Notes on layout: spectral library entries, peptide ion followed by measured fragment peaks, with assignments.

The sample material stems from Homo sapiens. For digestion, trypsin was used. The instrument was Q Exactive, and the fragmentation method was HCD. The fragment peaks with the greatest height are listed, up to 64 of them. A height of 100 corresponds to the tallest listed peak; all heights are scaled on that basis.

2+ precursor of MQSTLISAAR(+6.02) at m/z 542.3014
101.072 4 Imm-Q
104.054 68 Imm-M
104.061 3
110.072 5
120.082 13
129.103 2
136.076 8
137.104 2
137.117 3
141.067 2
143.119 3
149.075 36
149.086 2
155.128 5
158.093 4
181.140 11 y1
186.089 4
199.181 2
212.103 3
219.150 8
226.056 2
228.136 3
232.111 2 a2
235.150 2 y2-NH3
243.081 17 b2-NH3
247.145 2
252.177 3 y2
254.151 3
260.108 29 b2
284.163 3 internal-STL-H2O
292.187 2
299.171 3
302.173 3 internal-STL
306.187 2 y3-NH3
323.215 2 y3
329.128 3 b3-H2O
347.140 6 b3
393.222 2 y4-NH3
410.248 26 y4
413.207 2
430.176 3 b4-H2O
467.777 8 y9-H2O++
497.186 2
523.331 29 y5
524.784 3
572.342 2
635.386 2
636.416 17 y6
637.405 5
728.382 2
736.432 3
737.462 23 y7
746.352 2
784.441 2
788.469 4
806.479 5 y8-H2O
823.485 3
824.496 100 y8
836.467 4
859.440 2
899.493 3
935.530 12 y9-NH3
952.559 10 y9
953.548 4
Confidence in the match: confident, 99%

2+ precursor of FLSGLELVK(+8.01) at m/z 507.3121
102.055 2 Imm-E
103.054 2
104.053 3
110.072 3
118.140 1
120.072 3
120.081 100 Imm-F
121.879 2
136.076 4
137.104 3
137.117 5 y1-H2O
143.119 2 internal-GL-CO
147.114 2
155.128 6 y1
157.134 4
159.093 2
167.020 2
171.113 3 internal-GL
181.139 5
185.129 3
199.433 1
201.125 3 internal-LS
227.200 2
233.166 58 a2
243.135 5 internal-LE
254.196 5 y2
258.146 4 internal-LSG
261.160 9 b2
268.166 2
296.162 3
300.157 2 internal-GLE
316.168 2
353.183 5
367.280 6 y3
369.179 3
387.188 10 internal-SGLE
401.228 3
413.240 2 internal-GLEL
420.996 3
455.762 2
472.275 4
482.260 2
496.322 4 y4
500.271 11
512.311 2
532.262 6
536.147 2
571.347 3
581.328 2
599.338 4
666.427 5 y6
702.369 4
753.461 53 y7
763.448 2
848.526 2 y8-H2O
866.540 6 y8
Confidence in the match: confident, 99%